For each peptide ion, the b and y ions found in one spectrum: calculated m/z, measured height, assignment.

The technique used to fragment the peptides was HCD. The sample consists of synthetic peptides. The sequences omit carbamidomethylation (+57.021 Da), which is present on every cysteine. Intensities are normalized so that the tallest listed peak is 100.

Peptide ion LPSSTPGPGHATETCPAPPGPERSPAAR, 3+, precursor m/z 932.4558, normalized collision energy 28
175.119	7	y(1)
211.144	9	b(2)
298.176	7	b(3)
486.256	13	b(5)
567.804	11	y(11) 2+
651.849	5	y(13) 2+
782.388	7	y(15) 2+
794.404	3	b(9)
897.434	10	y(17) 2+
1001.482	6	y(19) 2+
1002.500	3	b(11)
1078.519	14	y(21) 2+
1107.029	13	y(22) 2+
1148.045	4	b(23) 2+
1155.556	100	y(23) 2+
1206.080	7	y(24) 2+
1249.596	6	y(25) 2+
1293.112	22	y(26) 2+
1341.638	4	y(27) 2+

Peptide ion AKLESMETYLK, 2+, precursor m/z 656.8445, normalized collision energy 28
147.113	11	y(1)
200.139	50	b(2)
260.197	7	y(2)
313.223	18	b(3)
423.260	6	y(3)
442.266	10	b(4)
524.308	8	y(4)
621.326	22	y(10) 2+
653.350	6	y(5)
784.391	8	y(6)
789.381	4	b(7)
871.423	35	y(7)
890.429	4	b(8)
1000.466	51	y(8)
1053.492	9	b(9)
1113.550	100	y(9)
1166.576	8	b(10)

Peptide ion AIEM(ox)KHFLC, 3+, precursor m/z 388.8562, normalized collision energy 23
179.048	100	y(1)
185.128	20	b(2)
292.133	21	y(2)
363.684	3	b(6) 2+
426.199	15	y(6) 2+
437.218	5	b(7) 2+
490.720	69	y(7) 2+
493.760	4	b(8) 2+
547.262	64	y(8) 2+
576.260	5	y(4)
704.355	9	y(5)
851.390	7	y(6)

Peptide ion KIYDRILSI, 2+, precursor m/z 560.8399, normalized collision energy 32
132.102	5	y(1)
219.134	9	y(2)
242.186	5	b(2)
338.692	2	b(5) 2+
395.235	2	b(6) 2+
405.250	1	b(3)
451.777	6	b(7) 2+
495.293	5	b(8) 2+
520.277	2	b(4)
601.403	7	y(5)
676.378	2	b(5)
716.430	9	y(6)
789.462	2	b(6)
879.493	100	y(7)
902.546	5	b(7)
989.578	3	b(8)
992.578	44	y(8)

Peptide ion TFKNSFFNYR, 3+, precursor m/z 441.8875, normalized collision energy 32
175.119	23	y(1)
226.616	1	y(3) 2+
249.123	7	b(2)
289.650	2	b(5) 2+
300.150	3	y(4) 2+
338.182	23	y(2)
377.218	2	b(3)
452.225	76	y(3)
491.261	4	b(4)
538.270	7	y(8) 2+
578.293	13	b(5)
599.294	100	y(4)
611.804	1	y(9) 2+
725.362	6	b(6)
746.362	7	y(5)
833.394	9	y(6)
947.437	18	y(7)
1075.532	1	y(8)

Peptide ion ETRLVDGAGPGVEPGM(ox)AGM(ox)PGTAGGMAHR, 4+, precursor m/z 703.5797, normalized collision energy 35
175.119	28	y(1)
286.142	4	y(5) 2+
312.178	8	y(2)
314.653	3	y(6) 2+
350.171	3	y(7) 2+
387.199	7	b(3)
400.695	2	y(8) 2+
421.722	2	b(8) 2+
477.732	17	y(10) 2+
498.759	2	b(10) 2+
500.283	4	b(4)
527.270	4	b(11) 2+
571.277	12	y(5)
599.351	7	b(5)
615.279	2	y(13) 2+
628.298	50	y(6)
657.294	1	y(21) 3+
699.336	39	y(7)
714.378	49	b(6)
765.834	15	y(16) 2+
771.400	16	b(7)
800.383	19	y(8)
827.399	3	b(17) 2+
842.437	28	b(8)
857.405	14	y(9)
899.458	66	b(9)
954.457	100	y(10)
1053.532	32	b(11)
1152.601	5	b(12)
1158.514	5	y(12)
1229.551	3	y(13)
1281.643	12	b(13)

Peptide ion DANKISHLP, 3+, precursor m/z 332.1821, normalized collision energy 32
116.071	100	y(1)
187.071	64	b(2)
301.114	20	b(3)
542.293	33	b(5)
629.325	32	b(6)
766.384	24	b(7)

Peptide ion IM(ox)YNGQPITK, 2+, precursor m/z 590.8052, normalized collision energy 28
147.113	5	y(1)
248.160	13	y(2)
261.127	35	b(2)
361.245	1	y(3)
424.190	5	b(3)
458.297	36	y(4)
460.745	1	y(8) 2+
534.263	16	y(9) 2+
538.233	2	b(4)
586.356	1	y(5)
595.254	1	b(5)
643.377	15	y(6)
723.313	5	b(6)
757.420	23	y(7)
820.366	1	b(7)
920.484	100	y(8)
933.450	1	b(8)
1034.498	1	b(9)
1067.519	11	y(9)

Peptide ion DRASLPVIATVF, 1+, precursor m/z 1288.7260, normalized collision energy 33
272.135	9	b(2)
343.172	7	b(3)
430.204	10	b(4)
543.289	19	b(5)
739.410	8	b(7)
746.445	12	y(7)
852.494	7	b(8)
923.531	7	b(9)
1024.579	9	b(10)
1123.647	22	b(11)
1173.699	100	y(11)

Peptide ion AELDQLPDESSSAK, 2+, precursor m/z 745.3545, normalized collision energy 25
147.113	1	y(1)
201.087	26	b(2)
218.150	1	y(2)
305.182	2	y(3)
314.171	10	b(3)
392.214	2	y(4)
410.688	1	y(8) 2+
429.198	9	b(4)
467.230	1	y(9) 2+
479.246	4	y(5)
531.259	2	y(10) 2+
557.257	15	b(5)
588.773	1	y(11) 2+
608.289	3	y(6)
645.315	7	y(12) 2+
670.341	22	b(6)
709.836	1	y(13) 2+
723.316	2	y(7)
767.393	1	b(7)
820.368	100	y(8)
882.420	1	b(8)
933.452	18	y(9)
1011.463	1	b(9)
1061.511	6	y(10)
1098.495	1	b(10)
1176.538	10	y(11)
1185.527	1	b(11)
1289.622	3	y(12)
1343.596	1	b(13)

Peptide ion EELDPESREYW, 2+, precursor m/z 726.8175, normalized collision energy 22
205.097	22	y(1)
259.092	28	b(2)
368.160	9	y(2)
372.177	7	b(3)
483.719	43	y(7) 2+
487.203	21	b(4)
497.203	1	y(3)
541.233	7	y(8) 2+
543.241	3	b(9) 2+
584.256	1	b(5)
597.775	9	y(9) 2+
624.773	10	b(10) 2+
653.304	4	y(4)
662.296	2	y(10) 2+
713.299	1	b(6)
740.336	11	y(5)
800.331	1	b(7)
869.379	4	y(6)
956.432	2	b(8)
966.432	100	y(7)
1081.458	30	y(8)
1085.475	7	b(9)
1194.543	17	y(9)
1248.538	17	b(10)

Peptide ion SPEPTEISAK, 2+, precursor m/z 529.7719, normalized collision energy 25
147.113	4	y(1)
185.092	40	b(2)
218.150	3	y(2)
305.182	14	y(3)
314.135	52	b(3)
324.682	2	y(6) 2+
373.208	10	y(7) 2+
411.187	2	b(4)
418.266	10	y(4)
437.729	5	y(8) 2+
486.256	52	y(9) 2+
512.235	1	b(5)
547.309	4	y(5)
641.278	2	b(6)
648.356	6	y(6)
745.409	100	y(7)
754.362	1	b(7)
841.394	1	b(8)
874.452	23	y(8)
912.431	1	b(9)
971.504	1	y(9)